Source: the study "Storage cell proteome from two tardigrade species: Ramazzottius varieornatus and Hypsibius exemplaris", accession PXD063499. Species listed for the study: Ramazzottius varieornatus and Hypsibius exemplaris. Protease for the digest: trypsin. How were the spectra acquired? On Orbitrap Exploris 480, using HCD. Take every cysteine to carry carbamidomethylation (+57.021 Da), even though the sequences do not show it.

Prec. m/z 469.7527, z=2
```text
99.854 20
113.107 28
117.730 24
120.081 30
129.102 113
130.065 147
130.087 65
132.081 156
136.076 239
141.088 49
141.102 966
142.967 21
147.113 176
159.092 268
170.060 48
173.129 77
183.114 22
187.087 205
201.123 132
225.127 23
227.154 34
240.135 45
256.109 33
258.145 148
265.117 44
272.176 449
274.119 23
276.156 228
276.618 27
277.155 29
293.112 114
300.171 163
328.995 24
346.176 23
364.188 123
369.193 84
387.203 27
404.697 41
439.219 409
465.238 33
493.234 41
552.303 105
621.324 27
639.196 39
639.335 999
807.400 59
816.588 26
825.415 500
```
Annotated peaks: y1-H2O at 129.102, y1-NH3 at 130.087, Y immonium at 136.076, y1 at 147.113, W immonium at 159.092, internal SL-CO at 173.129, internal SL-H2O at 183.114, internal SL at 201.123, internal WS-H2O at 256.109, y2-H2O at 258.145, internal YE-CO at 265.117, a2 at 272.176, internal WS at 274.119, y2 at 276.156, internal LY at 277.155, internal YE at 293.112, b2 at 300.171, internal SLY-H2O at 346.176, internal SLY at 364.188, b3-H2O at 369.193, b3 at 387.203, y6-NH3²⁺ at 404.697, y3 at 439.219, y4 at 552.303, y5-H2O at 621.324, y5 at 639.335, y6-H2O at 807.400, y6 at 825.415
Shortlist:
  LWSLYEK (high)
Formula: C46H67N9O12
Calculated monoisotopic mass: 937.4909 Da
Share of listed intensity explained: 70%
Cleavages seen: 6 of 6
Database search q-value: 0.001
Observed mass: 937.491 Da